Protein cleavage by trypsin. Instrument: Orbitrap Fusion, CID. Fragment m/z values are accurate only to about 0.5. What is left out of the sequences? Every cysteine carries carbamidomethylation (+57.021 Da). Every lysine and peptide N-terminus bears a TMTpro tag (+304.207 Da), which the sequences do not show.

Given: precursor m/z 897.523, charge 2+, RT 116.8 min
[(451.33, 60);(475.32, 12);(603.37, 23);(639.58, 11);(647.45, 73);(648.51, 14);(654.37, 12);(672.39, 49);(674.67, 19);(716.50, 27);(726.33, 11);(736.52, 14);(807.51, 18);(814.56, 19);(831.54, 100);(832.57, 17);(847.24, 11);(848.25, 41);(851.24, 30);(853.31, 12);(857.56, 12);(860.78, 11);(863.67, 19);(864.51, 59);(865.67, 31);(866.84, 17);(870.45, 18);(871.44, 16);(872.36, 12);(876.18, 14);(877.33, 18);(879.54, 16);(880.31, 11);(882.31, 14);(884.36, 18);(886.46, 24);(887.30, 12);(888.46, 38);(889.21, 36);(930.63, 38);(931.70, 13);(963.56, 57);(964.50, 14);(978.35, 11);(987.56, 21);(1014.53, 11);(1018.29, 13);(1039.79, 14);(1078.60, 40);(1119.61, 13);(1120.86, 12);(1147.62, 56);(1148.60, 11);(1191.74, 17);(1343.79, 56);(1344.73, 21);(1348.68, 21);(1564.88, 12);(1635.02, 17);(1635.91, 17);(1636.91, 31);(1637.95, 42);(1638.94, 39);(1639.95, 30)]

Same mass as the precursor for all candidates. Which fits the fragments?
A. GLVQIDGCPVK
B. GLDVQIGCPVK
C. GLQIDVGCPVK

Chosen: C (GLQIDVGCPVK). How many b and y ions match? 10 for A, 10 for B and 15 for C.

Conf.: 99%
Matched peaks: y1+ (451.33), b2+ (475.32), b3+ (603.37), y3+ (647.45), y3+ iso1 (648.51), b4+ (716.50), y4+ (807.51), b5-NH3+ (814.56), b5+ (831.54), b5+ iso1 (832.57), y5+ (864.51), y5+ iso1 (865.67), precursor-H2O++ (888.46), b6+ (930.63), b6+ iso1 (931.70), y6+ (963.56), y6+ iso1 (964.50), b7+ (987.56), y7+ (1078.60), a8+ (1119.61), b8+ (1147.62), b8+ iso1 (1148.60), y8+ (1191.74), b10+ (1343.79), b10+ iso1 (1344.73)